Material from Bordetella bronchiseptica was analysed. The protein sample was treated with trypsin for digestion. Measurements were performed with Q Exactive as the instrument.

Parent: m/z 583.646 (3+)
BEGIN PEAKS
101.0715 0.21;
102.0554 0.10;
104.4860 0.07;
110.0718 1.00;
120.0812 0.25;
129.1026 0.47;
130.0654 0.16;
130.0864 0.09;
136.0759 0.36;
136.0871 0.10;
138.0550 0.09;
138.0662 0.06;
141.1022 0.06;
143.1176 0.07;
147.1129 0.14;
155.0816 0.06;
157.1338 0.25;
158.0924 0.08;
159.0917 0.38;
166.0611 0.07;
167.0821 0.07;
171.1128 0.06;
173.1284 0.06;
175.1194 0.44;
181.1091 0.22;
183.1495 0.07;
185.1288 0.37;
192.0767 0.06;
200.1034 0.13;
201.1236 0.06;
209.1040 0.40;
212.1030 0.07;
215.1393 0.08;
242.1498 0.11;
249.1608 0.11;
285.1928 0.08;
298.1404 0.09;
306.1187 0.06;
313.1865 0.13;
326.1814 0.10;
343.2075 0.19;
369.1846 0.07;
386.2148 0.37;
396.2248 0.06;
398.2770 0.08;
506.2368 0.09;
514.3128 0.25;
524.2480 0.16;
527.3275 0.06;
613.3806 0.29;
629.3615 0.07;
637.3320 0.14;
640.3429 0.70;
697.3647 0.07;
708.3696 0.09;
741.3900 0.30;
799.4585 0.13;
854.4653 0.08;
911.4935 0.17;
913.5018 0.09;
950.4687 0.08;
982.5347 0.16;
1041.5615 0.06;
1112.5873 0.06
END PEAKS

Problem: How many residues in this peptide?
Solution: Length: 15 residues.

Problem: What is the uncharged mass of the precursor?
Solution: Using (m/z − 1.00728) × 3, the mass is 1747.916 Da.

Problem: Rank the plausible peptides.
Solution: HADTVLAQNWVKPNR (confidence 99%)

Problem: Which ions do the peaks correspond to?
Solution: 101.07 is immonium Q; 110.07 is immonium H; 158.09 is y1-NH3; 159.09 is immonium W; 173.13 is TV-CO internal; 175.12 is y1; 181.11 is a2; 200.10 is AQ internal; 201.12 is TV internal; 209.10 is b2; 212.10 is PN internal; 306.12 is b3-H2O; 369.18 is y3-NH3; 386.21 is y3; 506.24 is b5-H2O; 514.31 is y4; 524.25 is b5; 613.38 is y5; 637.33 is b6; 708.37 is b7; 799.46 is y6; 913.50 is y7; 950.47 is b9; 1041.56 is y8
Likely interfering peptide: LAAGLTPAEPAR, 2+, precursor 583.83. Ions: 185.13 is b2; 313.19 is b4; 343.21 is y3; 640.34 is y6; 741.39 is y7; 911.49 is y9; 982.53 is y10